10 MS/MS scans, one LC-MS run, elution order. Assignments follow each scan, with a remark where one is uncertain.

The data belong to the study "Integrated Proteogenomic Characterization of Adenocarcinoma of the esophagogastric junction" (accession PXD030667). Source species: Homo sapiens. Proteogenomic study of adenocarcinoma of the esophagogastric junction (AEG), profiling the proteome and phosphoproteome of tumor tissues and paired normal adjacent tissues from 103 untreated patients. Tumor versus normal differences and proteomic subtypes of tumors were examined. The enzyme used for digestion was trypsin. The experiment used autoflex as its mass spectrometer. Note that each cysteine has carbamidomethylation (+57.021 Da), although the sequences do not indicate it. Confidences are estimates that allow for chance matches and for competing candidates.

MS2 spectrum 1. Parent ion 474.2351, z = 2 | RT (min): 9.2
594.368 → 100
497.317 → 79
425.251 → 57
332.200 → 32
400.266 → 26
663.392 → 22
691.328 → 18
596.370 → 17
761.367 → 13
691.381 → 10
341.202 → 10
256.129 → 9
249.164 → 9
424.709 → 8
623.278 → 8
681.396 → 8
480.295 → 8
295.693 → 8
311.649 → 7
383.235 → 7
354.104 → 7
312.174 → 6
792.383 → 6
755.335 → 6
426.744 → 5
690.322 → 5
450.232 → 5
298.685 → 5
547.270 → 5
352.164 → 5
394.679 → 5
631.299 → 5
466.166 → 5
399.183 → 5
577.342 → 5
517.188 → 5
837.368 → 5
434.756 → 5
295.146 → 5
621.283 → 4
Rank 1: SVS(ph)PPPKR
Reliability: near certain
Chemical formula: C38H67N12O14P; Calculated monoisotopic mass: 946.4637 Da; Precursor mass error: -8.5 ppm; Neutral mass: 946.456 Da
Explained peaks:
400.266  y3
497.317  y4
249.164  y4^2
594.368  y5
761.367  y6
354.104  b3
383.235  y3-NH3
480.295  y4-NH3
577.342  y5-NH3
663.392  y6-H3PO4
332.200  y6-H3PO4^2
256.129  b3-H3PO4
450.232  b5-H3PO4
425.251  precursor-H3PO4^2

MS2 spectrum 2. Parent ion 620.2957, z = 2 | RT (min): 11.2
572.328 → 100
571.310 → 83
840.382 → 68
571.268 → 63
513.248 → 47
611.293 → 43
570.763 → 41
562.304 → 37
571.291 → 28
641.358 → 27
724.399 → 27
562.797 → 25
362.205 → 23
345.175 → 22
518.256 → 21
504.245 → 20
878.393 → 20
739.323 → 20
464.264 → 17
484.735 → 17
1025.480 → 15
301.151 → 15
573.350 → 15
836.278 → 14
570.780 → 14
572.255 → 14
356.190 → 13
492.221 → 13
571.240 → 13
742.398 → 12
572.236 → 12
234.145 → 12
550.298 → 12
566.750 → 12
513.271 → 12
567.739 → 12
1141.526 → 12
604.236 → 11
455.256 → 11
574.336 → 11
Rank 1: VDGKTS(ph)PIQSK
Reliability: very likely
Chemical formula: C49H87N14O21P; Calculated monoisotopic mass: 1238.5908 Da; Precursor mass error: -11.2 ppm; Neutral mass: 1238.577 Da
Explained peaks:
234.145  y2
362.205  y3
572.328  y5
739.323  y6
840.382  y7
484.735  y8^2
1025.480  y9
513.248  y9^2
570.763  y10^2
878.393  b8
345.175  y3-NH3
641.358  y6-H3PO4
742.398  y7-H3PO4
464.264  y9-H3PO4^2
504.245  y9-H2O^2
571.310  precursor-H3PO4^2
611.293  precursor-H2O^2

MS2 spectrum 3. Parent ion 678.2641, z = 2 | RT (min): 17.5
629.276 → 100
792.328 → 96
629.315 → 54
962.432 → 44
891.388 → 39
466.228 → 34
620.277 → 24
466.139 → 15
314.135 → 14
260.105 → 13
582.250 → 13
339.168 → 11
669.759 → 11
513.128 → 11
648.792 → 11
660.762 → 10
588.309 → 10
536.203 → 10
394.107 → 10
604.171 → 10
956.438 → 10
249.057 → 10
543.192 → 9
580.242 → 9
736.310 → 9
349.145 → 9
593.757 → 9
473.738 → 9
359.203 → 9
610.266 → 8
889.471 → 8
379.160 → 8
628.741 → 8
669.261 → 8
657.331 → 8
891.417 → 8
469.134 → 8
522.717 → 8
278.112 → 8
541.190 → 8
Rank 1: S(ph)PEAVGSECPSR
Reliability: very likely
Chemical formula: C50H83N16O24PS; Calculated monoisotopic mass: 1354.5224 Da; Precursor mass error: -6.5 ppm; Neutral mass: 1354.514 Da
Explained peaks:
359.203  y3
792.328  y7
891.388  y8
962.432  y9
466.228  b5-H3PO4
629.276  precursor-H3PO4^2
669.261  precursor-H2O^2
669.759  precursor-NH3^2

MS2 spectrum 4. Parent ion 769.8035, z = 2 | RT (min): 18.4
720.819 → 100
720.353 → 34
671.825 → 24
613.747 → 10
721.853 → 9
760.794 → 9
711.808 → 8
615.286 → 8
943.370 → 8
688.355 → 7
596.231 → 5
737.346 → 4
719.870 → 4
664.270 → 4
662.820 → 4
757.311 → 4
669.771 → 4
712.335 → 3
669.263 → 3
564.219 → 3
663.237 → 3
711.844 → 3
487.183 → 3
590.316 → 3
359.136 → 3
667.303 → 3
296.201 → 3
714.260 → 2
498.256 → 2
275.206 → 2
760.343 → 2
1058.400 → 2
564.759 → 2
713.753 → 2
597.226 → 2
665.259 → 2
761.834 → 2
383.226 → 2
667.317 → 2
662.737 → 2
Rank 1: LTVS(ph)DGES(ph)GEEKK
Reliability: near certain
Chemical formula: C56H97N15O31P2; Calculated monoisotopic mass: 1537.5950 Da; Precursor mass error: -1.7 ppm; Neutral mass: 1537.592 Da
Explained peaks:
275.206  y2
590.316  y5
757.311  y6
943.370  y8
1058.400  y9
662.737  y11^2
596.231  b5
564.219  y10-H3PO4^2
613.747  y11-H3PO4^2
664.270  y12-H3PO4^2
383.226  b4-H3PO4
498.256  b5-H3PO4
720.819  precursor-H3PO4^2
760.794  precursor-H2O^2
663.237  y11^2+i

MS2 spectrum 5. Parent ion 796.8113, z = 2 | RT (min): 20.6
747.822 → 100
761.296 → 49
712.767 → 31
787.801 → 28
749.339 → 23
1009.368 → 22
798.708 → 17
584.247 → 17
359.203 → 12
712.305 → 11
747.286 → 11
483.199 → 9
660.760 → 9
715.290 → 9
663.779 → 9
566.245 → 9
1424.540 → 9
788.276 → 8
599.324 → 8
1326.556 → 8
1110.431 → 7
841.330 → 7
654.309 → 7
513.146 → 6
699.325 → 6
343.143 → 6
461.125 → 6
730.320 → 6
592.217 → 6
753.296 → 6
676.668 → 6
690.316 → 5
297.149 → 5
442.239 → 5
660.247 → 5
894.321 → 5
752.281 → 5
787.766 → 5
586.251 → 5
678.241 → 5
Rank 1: APPGCTPCPES(ph)PSR
Reliability: very likely
Chemical formula: C61H98N19O25PS2; Calculated monoisotopic mass: 1591.6160 Da; Precursor mass error: -5.0 ppm; Neutral mass: 1591.608 Da
Explained peaks:
359.203  y3
1009.368  y8
1110.431  y9
1424.540  y12
712.767  y12^2
761.296  y13^2
483.199  b5
584.247  b6
841.330  b8
654.309  y6-H3PO4
894.321  y7-H2O
1326.556  y12-H3PO4
663.779  y12-H3PO4^2
712.305  y13-H3PO4^2
752.281  y13-H2O^2
566.245  b6-H2O
747.822  precursor-H3PO4^2
787.801  precursor-H2O^2

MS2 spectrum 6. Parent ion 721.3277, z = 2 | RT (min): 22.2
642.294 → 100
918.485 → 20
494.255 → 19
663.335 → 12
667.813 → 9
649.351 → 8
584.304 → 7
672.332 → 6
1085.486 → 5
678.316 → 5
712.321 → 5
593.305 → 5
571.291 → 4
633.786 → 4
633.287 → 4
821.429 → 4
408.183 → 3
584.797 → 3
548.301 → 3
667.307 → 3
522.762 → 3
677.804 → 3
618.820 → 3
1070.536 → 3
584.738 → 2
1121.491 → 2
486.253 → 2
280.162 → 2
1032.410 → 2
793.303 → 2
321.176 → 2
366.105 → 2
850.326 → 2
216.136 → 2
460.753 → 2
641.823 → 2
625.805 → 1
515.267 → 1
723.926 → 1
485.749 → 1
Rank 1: SAPTS(ph)PTATNISSK
Reliability: near certain
Chemical formula: C56H97N16O26P; Calculated monoisotopic mass: 1440.6498 Da; Precursor mass error: -6.2 ppm; Neutral mass: 1440.641 Da
Explained peaks:
321.176  y3
548.301  y5
649.351  y6
821.429  y8
918.485  y9
1085.486  y10
642.294  y12^2
677.804  y13^2
793.303  b8
1121.491  b11
216.136  y2-H2O
494.255  y10-H3PO4^2
593.305  y12-H3PO4^2
633.287  y12-H2O^2
633.786  y12-NH3^2
672.332  precursor-H3PO4^2
712.321  precursor-H2O^2
366.105  int PTS(ph)

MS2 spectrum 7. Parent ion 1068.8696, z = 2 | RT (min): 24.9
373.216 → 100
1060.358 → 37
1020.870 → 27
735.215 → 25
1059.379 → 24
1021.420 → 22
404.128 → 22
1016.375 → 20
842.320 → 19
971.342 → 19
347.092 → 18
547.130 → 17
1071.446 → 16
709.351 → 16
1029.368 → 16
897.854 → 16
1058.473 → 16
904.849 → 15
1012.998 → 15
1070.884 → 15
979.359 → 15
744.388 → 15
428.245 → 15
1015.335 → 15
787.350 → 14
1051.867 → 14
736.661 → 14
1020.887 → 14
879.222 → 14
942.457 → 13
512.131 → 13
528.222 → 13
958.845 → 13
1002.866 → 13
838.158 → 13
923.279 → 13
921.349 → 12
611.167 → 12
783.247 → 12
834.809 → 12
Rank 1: QDCCGNCSDS(ph)EEELPTR
Reliability: likely
Competing matches: QDCCGNCS(ph)DSEEELPTR, long shot
The doubt is over which residue is modified.
Neutral mass: 2135.725 Da
Explained peaks for the first candidate:
373.216  y3
744.388  y6
404.128  b3
735.215  b6
942.457  y8-H3PO4
547.130  b4-NH3
1060.358  precursor-NH3^2

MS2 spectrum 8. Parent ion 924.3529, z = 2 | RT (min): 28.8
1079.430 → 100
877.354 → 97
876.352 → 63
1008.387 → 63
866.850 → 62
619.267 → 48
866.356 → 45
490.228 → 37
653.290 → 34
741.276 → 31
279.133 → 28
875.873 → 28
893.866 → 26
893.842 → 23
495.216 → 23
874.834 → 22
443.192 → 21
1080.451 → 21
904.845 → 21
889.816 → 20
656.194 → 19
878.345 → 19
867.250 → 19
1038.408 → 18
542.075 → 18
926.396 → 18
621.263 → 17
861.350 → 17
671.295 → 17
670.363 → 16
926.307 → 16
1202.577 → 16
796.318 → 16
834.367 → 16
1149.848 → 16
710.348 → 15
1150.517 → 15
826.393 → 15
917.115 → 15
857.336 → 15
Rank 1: ASSS(ph)QDLAMEEEEEGR
Reliability: toss-up
Competing matches: ASS(ph)SQDLAMEEEEEGR, long shot; AS(ph)SSQDLAMEEEEEGR, long shot
The doubt is over which residue is modified.
Neutral mass: 1846.691 Da
Explained peaks for the first candidate:
490.228  y4
619.267  y5
877.354  y7
1008.387  y8
1079.430  y9
656.194  b6
796.318  y14-H3PO4^2
443.192  b5-H3PO4
671.295  b7-H3PO4

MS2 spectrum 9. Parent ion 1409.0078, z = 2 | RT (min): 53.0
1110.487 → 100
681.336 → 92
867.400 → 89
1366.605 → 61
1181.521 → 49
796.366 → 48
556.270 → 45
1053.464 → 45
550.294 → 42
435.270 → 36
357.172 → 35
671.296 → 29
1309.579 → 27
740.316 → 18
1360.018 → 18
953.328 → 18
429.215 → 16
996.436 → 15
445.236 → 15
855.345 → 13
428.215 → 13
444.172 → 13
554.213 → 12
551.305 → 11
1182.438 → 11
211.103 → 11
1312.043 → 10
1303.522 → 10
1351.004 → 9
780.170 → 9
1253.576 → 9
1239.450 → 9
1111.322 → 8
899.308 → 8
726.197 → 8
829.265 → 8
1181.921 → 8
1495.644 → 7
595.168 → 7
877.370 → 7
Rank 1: VQEAQDS(ph)DSDS(ph)EGGAAGGEADMDFLR
Reliability: toss-up
Competing matches: VQEAQDS(ph)DS(ph)DSEGGAAGGEADMDFLR, toss-up; VQEAQDSDS(ph)DS(ph)EGGAAGGEADMDFLR, long shot
The doubt is over which residue is modified.
Neutral mass: 2816.001 Da
Explained peaks for the first candidate:
435.270  y3
550.294  y4
681.336  y5
796.366  y6
867.400  y7
996.436  y8
1053.464  y9
1110.487  y10
1181.521  y11
1309.579  y13
1366.605  y14
1495.644  y15
357.172  b3
428.215  b4
556.270  b5
671.296  b6
953.328  b8
740.316  b7-H3PO4
855.345  b8-H3PO4
1360.018  precursor-H3PO4^2
444.172  int EAQD

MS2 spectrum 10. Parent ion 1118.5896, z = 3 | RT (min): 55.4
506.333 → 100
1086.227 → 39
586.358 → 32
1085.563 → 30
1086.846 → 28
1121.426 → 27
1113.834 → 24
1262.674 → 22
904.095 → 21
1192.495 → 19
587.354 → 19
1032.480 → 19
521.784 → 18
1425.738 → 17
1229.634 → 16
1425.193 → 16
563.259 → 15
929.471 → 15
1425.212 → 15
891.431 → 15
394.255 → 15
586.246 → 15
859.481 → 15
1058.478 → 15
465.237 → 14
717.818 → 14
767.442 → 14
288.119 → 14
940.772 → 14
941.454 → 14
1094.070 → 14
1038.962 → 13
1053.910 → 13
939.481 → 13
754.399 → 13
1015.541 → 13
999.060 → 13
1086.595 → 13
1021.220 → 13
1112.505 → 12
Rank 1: VPPVLPAPLTPHGTSPVGPPT(ph)PPPAPTDPQLTK
Reliability: long shot
Competing matches: VPPVLPAPLTPHGTSPVGPPTPPPAPT(ph)DPQLTK, long shot; VPPVLPAPLTPHGTS(ph)PVGPPTPPPAPTDPQLTK, long shot
The doubt is over which residue is modified.
Neutral mass: 3352.747 Da
Explained peaks for the first candidate:
586.358  y5
1085.563  y32^3
506.333  b5
859.481  b18^2